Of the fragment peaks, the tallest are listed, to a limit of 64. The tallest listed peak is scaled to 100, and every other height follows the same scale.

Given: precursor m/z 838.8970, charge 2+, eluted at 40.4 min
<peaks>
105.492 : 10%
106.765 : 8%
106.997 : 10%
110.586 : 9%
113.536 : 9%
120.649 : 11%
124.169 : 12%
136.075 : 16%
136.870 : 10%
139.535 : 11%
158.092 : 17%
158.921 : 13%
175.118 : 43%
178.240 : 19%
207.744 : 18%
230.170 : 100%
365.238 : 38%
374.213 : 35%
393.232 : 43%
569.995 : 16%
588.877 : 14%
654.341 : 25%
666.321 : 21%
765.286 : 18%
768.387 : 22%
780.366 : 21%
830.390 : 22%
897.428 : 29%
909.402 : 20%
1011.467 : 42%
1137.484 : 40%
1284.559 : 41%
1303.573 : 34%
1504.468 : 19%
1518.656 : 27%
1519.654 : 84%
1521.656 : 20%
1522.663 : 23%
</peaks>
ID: [+229.1629]-YFNNENYEAQR
Confidence in the match: 99%
Other contenders: none
Calculated mass: 1675.7793 Da
Precursor error: +0.1 ppm
Bonds covered: 8 of 10
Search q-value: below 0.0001
Observed mass: 1675.779 Da
Order not fixed by the main ion series: Y7-E8, A9-Q10
Annotation: 136.075: immonium Y, 158.092: y1-NH3, 175.118: y1, 230.170: tag ion, 365.238: a1, 374.213: y3, 393.232: b1, 654.341: b3, 666.321: y5, 768.387: b4, 780.366: y6, 897.428: b5, 909.402: y7, 1011.467: b6, 1137.484: y9, 1284.559: y10, 1303.573: b8

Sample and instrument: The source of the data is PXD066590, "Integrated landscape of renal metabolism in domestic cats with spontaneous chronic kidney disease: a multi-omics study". The analysed material came from Felis catus. Sample conditions: material: kidney cortex. The sample was digested using trypsin. MS instrument: Orbitrap Fusion Lumos.